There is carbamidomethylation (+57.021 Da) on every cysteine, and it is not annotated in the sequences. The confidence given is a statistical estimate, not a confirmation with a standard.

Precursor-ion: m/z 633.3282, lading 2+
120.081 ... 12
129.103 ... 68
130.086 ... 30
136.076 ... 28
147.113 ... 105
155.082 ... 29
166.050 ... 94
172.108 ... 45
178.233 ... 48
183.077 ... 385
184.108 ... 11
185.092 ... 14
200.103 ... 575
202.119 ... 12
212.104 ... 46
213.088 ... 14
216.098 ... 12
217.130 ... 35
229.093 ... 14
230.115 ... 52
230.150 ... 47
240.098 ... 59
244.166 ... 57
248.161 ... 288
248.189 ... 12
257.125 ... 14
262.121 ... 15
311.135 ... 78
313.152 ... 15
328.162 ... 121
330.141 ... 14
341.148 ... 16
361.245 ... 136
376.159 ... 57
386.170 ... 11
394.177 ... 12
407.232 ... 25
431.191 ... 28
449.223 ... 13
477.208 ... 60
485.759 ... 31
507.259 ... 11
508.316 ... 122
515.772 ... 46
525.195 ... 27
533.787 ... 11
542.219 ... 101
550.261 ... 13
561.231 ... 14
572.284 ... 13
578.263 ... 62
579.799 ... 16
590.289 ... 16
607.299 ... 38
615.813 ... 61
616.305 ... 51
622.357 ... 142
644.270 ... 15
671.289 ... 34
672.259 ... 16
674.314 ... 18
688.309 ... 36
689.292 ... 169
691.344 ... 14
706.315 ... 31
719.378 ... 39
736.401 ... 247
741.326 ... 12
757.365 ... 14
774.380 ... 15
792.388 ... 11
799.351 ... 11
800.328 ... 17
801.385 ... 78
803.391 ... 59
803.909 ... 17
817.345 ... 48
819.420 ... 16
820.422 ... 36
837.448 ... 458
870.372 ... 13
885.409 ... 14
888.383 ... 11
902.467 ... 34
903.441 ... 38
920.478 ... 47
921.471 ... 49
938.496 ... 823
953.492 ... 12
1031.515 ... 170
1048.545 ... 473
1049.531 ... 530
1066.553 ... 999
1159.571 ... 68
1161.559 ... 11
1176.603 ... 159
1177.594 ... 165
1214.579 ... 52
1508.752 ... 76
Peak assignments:
y1+: 147.113
y2+: 248.161
y3+: 361.245
y4+: 508.316
y5+: 622.357
y6+: 736.401
y7+: 837.448
y8+: 938.496
y9+: 1066.553
b2+: 200.103
b3+: 328.162
y1-H2O+: 129.103
y1-NH3+: 130.086
y2-H2O+: 230.150
y6-NH3+: 719.378
y7-NH3+: 820.422
y8-H2O+: 920.478
y8-NH3+: 921.471
y9-H2O+: 1048.545
y9-NH3+: 1049.531
y10-H2O+: 1176.603
y10-NH3+: 1177.594
b2-NH3+: 183.077
b3-NH3+: 311.135
b8-NH3+: 888.383
a2+: 172.108
internal QT-CO: 202.119
internal QT-H2O: 212.104
internal TN: 216.098
internal NN: 229.093
internal QT: 230.115
internal QQ: 257.125
internal NF: 262.121
internal TNN: 330.141
internal NNF: 376.159
internal TTNN: 431.191
internal TNNF: 477.208
imm(F): 120.081
Proposed peptides:
#1 AQQTTNNFITK: 0.99
Chemical formula: C54H88N16O19
Monoisotopic mass: 1264.6412 Da
Share of listed intensity explained: 75%
Bond coverage: 9 of 10
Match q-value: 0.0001

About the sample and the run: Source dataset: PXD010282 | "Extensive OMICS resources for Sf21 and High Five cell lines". Species in the dataset: Spodoptera frugiperda and Trichoplusia ni. Sample details: strain: High Five; material: cells; extract: tryptic peptides, high pH reversed-phase prefractionated; method: MaxQuant Andromeda peak list, HCD FTMS. The proteins had been digested by trypsin. Note that fragments of known charge are reported as if singly charged.